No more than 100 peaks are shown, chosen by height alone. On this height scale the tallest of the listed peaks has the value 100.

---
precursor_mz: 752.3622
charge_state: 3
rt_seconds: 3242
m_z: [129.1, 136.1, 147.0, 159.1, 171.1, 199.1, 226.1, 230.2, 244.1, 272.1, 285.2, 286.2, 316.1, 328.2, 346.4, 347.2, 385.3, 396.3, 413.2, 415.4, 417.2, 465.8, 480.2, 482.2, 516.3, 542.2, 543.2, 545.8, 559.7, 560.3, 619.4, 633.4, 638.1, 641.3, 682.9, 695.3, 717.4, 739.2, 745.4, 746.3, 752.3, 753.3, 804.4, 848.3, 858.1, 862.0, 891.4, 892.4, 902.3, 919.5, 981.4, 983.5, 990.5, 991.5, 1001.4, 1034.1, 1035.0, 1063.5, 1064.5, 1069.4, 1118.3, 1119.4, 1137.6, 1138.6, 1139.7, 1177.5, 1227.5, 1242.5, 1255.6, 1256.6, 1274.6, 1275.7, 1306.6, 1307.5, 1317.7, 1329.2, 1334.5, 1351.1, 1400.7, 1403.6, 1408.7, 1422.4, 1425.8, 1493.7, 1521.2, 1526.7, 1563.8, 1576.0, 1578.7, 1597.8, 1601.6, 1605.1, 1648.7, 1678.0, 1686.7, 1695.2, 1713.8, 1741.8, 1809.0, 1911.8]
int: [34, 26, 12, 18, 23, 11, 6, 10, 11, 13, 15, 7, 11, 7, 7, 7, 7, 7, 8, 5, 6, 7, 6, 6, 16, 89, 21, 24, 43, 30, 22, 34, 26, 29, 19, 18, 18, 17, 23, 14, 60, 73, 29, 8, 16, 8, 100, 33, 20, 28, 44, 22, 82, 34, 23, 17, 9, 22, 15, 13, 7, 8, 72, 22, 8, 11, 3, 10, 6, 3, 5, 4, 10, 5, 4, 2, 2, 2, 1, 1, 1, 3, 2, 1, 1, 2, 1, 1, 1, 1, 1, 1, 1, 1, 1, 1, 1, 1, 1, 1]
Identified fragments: 136.1: Imm-Y; 171.1: b2-H2O; 272.1: b3-H2O; 328.2: y3-H2O; 542.2: y5; 543.2: y5 isotope; 559.7: b10^2; 633.4: b11^2; 638.1: y11^2; 641.3: y6; 682.9: b12^2; 717.4: b13-H2O^2 or y19-H2O^3; 804.4: y7; 848.3: b15-H2O^2; 862.0: y15^2; 891.4: y8; 892.4: y8 isotope; 919.5: y16^2; 981.4: b9; 983.5: y17^2; 990.5: y9; 991.5: y9 isotope; 1034.1: y18^2; 1118.3: b10; 1137.6: y10; 1138.6: y10 isotope; 1274.6: y11; 1275.7: y11 isotope; 1713.8: b15
Candidates:
* STTKDDDAFHFVSYVPVNGR | very high, 99%
Precursor mass error: -0.3 ppm

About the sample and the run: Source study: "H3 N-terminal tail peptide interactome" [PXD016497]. The sample was obtained from Xenopus laevis. Conditions of this sample: material: egg extract; extract: biotinylated H3.3 N-terminal tail peptide pull-down, streptavidin beads. Protease: trypsin. Fragmentation was carried out by HCD, with Orbitrap Fusion as the instrument. Fragment tolerance: 0.5 m/z.